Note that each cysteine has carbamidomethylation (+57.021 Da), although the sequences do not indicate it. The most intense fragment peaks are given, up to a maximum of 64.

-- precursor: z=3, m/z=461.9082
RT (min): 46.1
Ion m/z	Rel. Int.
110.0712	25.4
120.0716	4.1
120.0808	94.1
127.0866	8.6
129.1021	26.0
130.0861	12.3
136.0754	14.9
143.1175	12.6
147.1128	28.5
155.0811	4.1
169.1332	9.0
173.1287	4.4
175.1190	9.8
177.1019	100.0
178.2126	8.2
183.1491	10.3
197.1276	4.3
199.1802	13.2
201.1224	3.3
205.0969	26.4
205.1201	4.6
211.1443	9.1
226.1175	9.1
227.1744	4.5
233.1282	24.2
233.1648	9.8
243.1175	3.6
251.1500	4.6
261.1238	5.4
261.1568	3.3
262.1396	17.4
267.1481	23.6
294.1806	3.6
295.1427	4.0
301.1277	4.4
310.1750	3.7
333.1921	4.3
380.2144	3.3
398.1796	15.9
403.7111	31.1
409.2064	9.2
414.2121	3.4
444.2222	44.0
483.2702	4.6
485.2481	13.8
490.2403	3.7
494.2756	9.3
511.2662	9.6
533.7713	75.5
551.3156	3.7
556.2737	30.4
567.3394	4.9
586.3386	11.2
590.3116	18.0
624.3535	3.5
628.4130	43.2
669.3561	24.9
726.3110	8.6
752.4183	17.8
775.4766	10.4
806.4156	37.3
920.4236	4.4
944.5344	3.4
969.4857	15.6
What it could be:
- GFLPYHIFFDK: secure
Modifications: none
Theoretical neutral mass: 1382.7023 Da
Precursor mass error: +0.3 ppm
Matched intensity: 71%
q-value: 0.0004
Neutral mass: 1382.703 Da
Order not shown by the fragments: G1-F2
Ion assignments:
ion	m/z
y1	147.11
y2	262.14
y3	409.21
y4	556.27
y5	669.36
y6	806.42
y6++	403.71
y7	969.49
y7++	485.25
y8++	533.77
y9++	590.31
b2	205.10
y1-H2O	129.10
y1-NH3	130.09
a2	177.10
int LP-CO	183.15
int LP	211.14
int PY-CO	233.13
int FL-CO	233.16
int HI	251.15
int PY	261.12
int FL	261.16
int FF-CO	267.15
int FF	295.14
int YH	301.13
int PYH	398.18
int YHI	414.21
int LPYH	511.27
imm. H	110.07
imm. F	120.08
imm. Y	136.08

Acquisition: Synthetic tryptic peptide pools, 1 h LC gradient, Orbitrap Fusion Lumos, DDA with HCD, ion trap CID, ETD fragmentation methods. Recorded for this sample: run type: standard; material: synthetic tryptic peptide pool. Fragmentation = HCD. Sample: chemically synthesised peptides.